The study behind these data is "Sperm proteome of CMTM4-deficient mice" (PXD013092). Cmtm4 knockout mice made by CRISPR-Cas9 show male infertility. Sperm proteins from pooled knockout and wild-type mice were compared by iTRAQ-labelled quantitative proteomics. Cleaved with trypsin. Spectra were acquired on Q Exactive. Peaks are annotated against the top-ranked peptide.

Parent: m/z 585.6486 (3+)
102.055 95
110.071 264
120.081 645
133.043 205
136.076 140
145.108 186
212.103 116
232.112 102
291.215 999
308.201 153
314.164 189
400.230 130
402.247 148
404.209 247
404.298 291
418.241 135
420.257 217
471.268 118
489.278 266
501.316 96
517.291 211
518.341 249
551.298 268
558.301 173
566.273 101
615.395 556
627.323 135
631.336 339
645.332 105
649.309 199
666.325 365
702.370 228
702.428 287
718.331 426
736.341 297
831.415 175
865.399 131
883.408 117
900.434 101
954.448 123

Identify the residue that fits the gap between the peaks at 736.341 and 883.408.
Gap: 147.067 | Match: phenylalanine (F) | Residue mass: 147.068

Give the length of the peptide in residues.
14 amino acid residues.

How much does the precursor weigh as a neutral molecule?
The neutral mass is 1753.924 Da, from (m/z − 1.00728) × 3.

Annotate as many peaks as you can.
291.215 [y1]; 404.298 [y2]; 518.341 [y3]; 615.395 [y4]; 308.201 [y4++]; 702.428 [y5]; 418.241 [b3]; 489.278 [b4]; 649.309 [b5]; 736.341 [b6]; 883.408 [b7]; 954.448 [b8]; 501.316 [y3-NH3]; 400.230 [b3-H2O]; 471.268 [b4-H2O]; 718.331 [b6-H2O]; 865.399 [b7-H2O]; 212.103 [int(PN)]; 120.081 [F immonium]; 133.043 [C(cam) immonium]; 145.108 [tag ion]

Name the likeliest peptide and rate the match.
#1 [+144.1021]-ATTAC[+57.0215]SFAVSPNLK[+144.1021] (confidence 99%)

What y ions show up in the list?
y1, y2, y3, y4 and y5.

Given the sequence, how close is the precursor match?
Computed m/z 585.6498, giving -2.1 ppm error.

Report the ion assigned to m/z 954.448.
Ion b8 is the peak at m/z 954.448: the first 8 residues (ATTACSFA), charge 1+.

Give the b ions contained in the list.
b3, b4, b5, b6, b7 and b8.